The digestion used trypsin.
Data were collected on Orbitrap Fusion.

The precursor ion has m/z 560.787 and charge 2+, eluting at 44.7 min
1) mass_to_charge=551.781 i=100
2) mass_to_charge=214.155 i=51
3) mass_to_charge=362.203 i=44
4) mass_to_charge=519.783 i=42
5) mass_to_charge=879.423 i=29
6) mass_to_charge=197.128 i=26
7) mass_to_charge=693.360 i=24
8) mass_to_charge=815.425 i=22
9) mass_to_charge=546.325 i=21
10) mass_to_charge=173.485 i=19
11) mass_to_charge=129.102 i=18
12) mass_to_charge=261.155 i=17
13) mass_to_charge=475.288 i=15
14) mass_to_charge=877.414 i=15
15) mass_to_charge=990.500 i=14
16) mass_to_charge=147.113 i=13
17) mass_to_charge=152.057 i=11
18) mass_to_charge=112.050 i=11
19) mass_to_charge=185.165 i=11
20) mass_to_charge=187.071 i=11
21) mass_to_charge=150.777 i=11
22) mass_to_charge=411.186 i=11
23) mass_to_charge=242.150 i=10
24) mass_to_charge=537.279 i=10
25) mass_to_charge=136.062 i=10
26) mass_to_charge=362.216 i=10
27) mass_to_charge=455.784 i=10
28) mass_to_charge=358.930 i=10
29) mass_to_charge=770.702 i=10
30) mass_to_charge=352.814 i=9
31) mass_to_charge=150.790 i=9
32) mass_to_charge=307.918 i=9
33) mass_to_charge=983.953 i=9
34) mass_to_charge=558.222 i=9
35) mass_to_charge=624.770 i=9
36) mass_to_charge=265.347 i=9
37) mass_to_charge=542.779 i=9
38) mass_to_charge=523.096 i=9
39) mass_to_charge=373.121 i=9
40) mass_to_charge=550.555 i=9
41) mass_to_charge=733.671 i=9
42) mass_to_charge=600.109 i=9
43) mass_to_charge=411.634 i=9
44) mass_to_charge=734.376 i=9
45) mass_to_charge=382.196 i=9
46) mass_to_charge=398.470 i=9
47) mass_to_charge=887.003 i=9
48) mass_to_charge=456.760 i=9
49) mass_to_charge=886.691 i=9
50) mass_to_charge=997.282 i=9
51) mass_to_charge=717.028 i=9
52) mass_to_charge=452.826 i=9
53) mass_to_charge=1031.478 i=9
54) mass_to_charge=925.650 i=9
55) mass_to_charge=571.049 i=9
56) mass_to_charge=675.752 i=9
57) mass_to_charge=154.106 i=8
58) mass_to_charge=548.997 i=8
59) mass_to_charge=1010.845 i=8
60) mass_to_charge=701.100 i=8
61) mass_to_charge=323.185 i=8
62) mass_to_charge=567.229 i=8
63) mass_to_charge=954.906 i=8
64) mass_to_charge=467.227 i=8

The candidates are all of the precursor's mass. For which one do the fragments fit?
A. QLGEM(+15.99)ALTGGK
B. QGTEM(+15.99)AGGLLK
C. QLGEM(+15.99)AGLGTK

Candidate A. Compare the matched b and y ions: 8 for A, 1 for B and 6 for C.

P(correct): 0.99
Peaks accounted for:
y1-H2O: 129.10
y1: 147.11
a2: 214.16
b2: 242.15
y3: 261.16
y4: 362.20
b4-NH3: 411.19
y5: 475.29
y6: 546.33
parent-H2O 2+: 551.78
b5-NH3: 558.22
y7: 693.36
y9-CH4SO: 815.43
y9: 879.42